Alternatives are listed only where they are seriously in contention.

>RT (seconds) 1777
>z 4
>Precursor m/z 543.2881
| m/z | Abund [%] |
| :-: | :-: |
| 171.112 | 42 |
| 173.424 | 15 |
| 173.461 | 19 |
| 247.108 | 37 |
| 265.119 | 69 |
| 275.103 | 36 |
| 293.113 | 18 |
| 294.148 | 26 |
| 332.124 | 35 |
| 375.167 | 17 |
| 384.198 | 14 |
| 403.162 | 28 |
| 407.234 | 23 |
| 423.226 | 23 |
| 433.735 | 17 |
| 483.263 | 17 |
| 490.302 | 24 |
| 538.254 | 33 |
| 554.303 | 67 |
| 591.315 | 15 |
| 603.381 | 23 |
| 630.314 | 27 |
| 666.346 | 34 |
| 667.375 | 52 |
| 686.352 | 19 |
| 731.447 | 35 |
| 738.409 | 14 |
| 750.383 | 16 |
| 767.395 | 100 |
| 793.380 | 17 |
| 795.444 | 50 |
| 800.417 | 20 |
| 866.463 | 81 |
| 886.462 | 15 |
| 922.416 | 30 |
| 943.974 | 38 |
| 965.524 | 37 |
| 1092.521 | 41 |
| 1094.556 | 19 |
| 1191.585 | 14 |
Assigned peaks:
ion	m/z
y3 +FEK	423.226
y4 +D	538.254
y5 +K	666.346
y6 +T	767.395
y6++	384.198
y7 +V	866.463
y7++	433.735
y8 +V	965.524
y8++	483.263
y9 +E	1094.556
y12++ +LEY	750.383
y15++ +GSK	886.462
y15+++	591.315
y16++ +D	943.974
y18+++ +GI	686.352
b2 +IG	171.112
int EY-CO	265.119
int EY-H2O	275.103
int EY	293.113
Interpretation: IGIDGSKLEYEVVTKDFEK, 99%
Mods: none; Calculated mass: 2169.1205 Da; Backbone bonds with an ion: 12 of 18; Organism: Fusobacterium nucleatum; Stretches of unproven order: G5-K7, L8-Y10, F17-K19

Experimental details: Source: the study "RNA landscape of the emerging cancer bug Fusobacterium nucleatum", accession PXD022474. Organism: Fusobacterium nucleatum subsp. nucleatum ATCC 23726. Sample details: strain: ATCC 23726. Proteins were subjected to digestion with trypsin. The mass spectrometer used was Orbitrap Fusion, with HCD as the fragmentation method.